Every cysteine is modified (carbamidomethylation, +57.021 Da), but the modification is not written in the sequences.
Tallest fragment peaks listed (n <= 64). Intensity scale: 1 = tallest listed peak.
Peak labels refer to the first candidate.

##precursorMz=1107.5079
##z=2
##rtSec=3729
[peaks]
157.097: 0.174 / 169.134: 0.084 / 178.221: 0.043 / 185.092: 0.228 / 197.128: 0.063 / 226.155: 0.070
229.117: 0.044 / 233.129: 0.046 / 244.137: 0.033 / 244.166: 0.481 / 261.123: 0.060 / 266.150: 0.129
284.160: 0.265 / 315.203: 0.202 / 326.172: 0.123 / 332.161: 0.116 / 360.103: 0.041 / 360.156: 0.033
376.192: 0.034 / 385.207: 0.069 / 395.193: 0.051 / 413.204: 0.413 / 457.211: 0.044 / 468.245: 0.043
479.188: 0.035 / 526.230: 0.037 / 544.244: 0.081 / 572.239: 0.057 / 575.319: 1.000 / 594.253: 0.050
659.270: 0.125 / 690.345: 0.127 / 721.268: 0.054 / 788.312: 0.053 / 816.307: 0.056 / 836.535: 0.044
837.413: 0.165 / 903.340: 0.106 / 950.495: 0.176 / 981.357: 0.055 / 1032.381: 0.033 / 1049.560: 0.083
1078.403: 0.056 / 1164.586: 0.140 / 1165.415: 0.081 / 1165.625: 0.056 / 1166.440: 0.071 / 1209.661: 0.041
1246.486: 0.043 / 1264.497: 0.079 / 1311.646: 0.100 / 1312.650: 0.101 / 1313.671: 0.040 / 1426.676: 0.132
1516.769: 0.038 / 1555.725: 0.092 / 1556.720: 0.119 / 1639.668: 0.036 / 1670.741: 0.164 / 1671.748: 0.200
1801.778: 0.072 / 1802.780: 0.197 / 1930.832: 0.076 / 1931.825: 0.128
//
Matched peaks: 157.10 a2; 169.13 PV-CO internal; 185.09 b2; 197.13 PV internal; 226.16 y2-H2O; 229.12 VE internal; 233.13 PY-CO internal; 244.17 y2; 261.12 PY internal; 266.15 b3-H2O; 284.16 b3; 315.20 y3; 326.17 PVE internal; 332.16 PYA internal; 360.10 DED internal; 360.16 VEM internal; 385.21 a4; 395.19 b4-H2O; 413.20 b4; 457.21 PVEM internal; 526.23 b5-H2O; 544.24 b5; 572.24 PVEMD internal; 575.32 y5; 659.27 b6; 690.35 y6; 788.31 b7; 837.41 y7; 903.34 b8; 950.50 y8; 1032.38 b9-H2O; 1049.56 y9; 1164.59 y10; 1165.42 b10; 1246.49 b11-H2O; 1264.50 b11; 1311.65 y11; 1312.65 y11 13C; 1426.68 y12; 1555.73 y13; 1556.72 y13 13C; 1639.67 b14; 1670.74 y14; 1671.75 y14 13C; 1801.78 y15; 1930.83 y16; 1931.83 y16 13C
Possible sequences:
#1 SPVEMDEDFDVIFDPYAPK (confidence 90%)
Molecular formula: C101H144N20O34S
Monoisotopic mass: 2212.9875 Da
Precursor mass error: +6.2 ppm
Explained intensity: 87%
Bonds covered: 15 of 18
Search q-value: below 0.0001
Organism: Homo sapiens
Neutral mass: 2213.001 Da
Residues the ladder does not order: S1-P2, P15-Y16, P18-K19

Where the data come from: The sample under study is from Homo sapiens. Recorded for this sample: strain: HEK-293T; material: cells; genotype: Flag empty vector; treatment: anti-Flag immunoprecipitation; time: 48 h after transfection; extract: Flag M2-agarose pull-down, SDS-PAGE. Digestion: trypsin. Note that the data were acquired on Orbitrap Fusion Lumos with HCD fragmentation.